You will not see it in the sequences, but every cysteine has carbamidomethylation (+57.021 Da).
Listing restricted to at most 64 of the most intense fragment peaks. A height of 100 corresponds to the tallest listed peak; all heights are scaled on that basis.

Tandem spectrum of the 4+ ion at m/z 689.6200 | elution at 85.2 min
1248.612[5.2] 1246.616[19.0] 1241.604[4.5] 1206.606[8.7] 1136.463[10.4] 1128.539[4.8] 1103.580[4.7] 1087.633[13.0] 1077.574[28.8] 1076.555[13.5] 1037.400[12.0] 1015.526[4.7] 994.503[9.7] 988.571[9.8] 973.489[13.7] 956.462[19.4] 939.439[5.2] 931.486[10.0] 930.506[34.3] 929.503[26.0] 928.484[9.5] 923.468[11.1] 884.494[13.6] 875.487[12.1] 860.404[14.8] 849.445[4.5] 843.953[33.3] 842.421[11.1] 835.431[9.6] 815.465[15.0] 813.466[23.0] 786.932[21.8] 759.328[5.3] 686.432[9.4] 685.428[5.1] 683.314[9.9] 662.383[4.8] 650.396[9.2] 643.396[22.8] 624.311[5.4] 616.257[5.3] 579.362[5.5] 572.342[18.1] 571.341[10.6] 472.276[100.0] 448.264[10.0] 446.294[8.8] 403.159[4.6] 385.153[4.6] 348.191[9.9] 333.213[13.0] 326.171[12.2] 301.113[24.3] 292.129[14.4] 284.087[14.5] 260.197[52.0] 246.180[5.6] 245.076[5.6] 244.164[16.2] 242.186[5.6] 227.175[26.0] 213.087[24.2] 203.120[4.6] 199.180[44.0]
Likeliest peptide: ILKENEDNLNGDDVREGLTAIISVK
Confidence in the match: 0.90
Mods: none; Chemical formula: C117H199N33O43; Mass error: +4.0 ppm; Share of listed intensity explained: 23%; Backbone bonds with an ion: 9 of 24; Observed mass: 2754.451 Da; Residues the ladder does not order: K3-D7, G11-D13, V14-I21, V24-K25
Annotation:
199.180,a2
227.175,b2
246.180,y2
333.213,y3
446.294,y4
643.396,y12++
786.932,y15++
835.431,y16-NH3++
842.421,b7
843.953,y16++
939.439,b8-NH3
956.462,b8
Probable second peptide in the scan: GNEFDELVPDIK [z=2] - y2 260.197, b3 301.113, y4 472.276, y5 571.341, y7 813.466

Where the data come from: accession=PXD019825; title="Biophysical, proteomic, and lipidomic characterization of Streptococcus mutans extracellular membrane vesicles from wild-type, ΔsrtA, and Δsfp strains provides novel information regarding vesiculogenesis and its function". Biological source: Streptococcus mutans serotype C. Digestion enzyme: trypsin. MS/MS acquired on Q Exactive HF.